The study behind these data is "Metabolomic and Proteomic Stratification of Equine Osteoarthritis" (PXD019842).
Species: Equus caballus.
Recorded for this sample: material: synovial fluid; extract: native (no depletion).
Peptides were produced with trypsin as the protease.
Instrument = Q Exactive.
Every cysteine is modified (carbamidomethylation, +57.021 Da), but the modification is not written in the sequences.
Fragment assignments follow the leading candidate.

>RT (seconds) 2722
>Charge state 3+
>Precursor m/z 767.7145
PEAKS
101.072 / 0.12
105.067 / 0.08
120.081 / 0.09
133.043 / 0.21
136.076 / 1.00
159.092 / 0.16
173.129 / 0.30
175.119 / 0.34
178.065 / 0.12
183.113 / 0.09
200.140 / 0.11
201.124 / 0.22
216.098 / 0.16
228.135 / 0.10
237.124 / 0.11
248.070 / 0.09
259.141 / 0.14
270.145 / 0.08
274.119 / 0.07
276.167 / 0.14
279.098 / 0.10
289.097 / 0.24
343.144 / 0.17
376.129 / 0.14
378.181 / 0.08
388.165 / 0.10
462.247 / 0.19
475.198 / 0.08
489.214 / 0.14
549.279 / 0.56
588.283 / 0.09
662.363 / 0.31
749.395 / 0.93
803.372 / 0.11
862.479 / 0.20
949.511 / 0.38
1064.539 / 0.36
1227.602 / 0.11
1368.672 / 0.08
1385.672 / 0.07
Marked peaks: {"immonium Q": 101.072, "immonium C(cam)": 133.043, "immonium Y": 136.076, "immonium W": 159.092, "a2": 173.129, "y1": 175.119, "b2-H2O": 183.113, "QV-CO internal": 200.140, "b2": 201.124, "TN internal": 216.098, "QV internal": 228.135, "SC internal": 248.070, "y2-NH3": 259.141, "SW internal": 274.119, "y2": 276.167, "YD internal": 279.098, "CQ internal": 289.097, "b3-H2O": 343.144, "SCQ internal": 376.129, "CQV internal": 388.165, "y3": 462.247, "SCQV internal": 475.198, "b4": 489.214, "y4": 549.279, "b5": 588.283, "y5": 662.363, "y6": 749.395, "b7": 803.372, "y7": 862.479, "y8": 949.511, "y9": 1064.539, "y10": 1227.602, "y12": 1385.672}
Peptide: LSCQVTNLGTYDSLSISWTR
Assignment confidence: firm
Theoretical neutral mass: 2300.1107 Da | Mass error: +4.8 ppm | Bonds covered: 15 of 19 | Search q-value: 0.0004 | Protein: Ig mu chain C region (IGHM, A0A3Q2H908) | Protein positions: 369-388 | Organism: Equus caballus | Observed mass: 2300.122 Da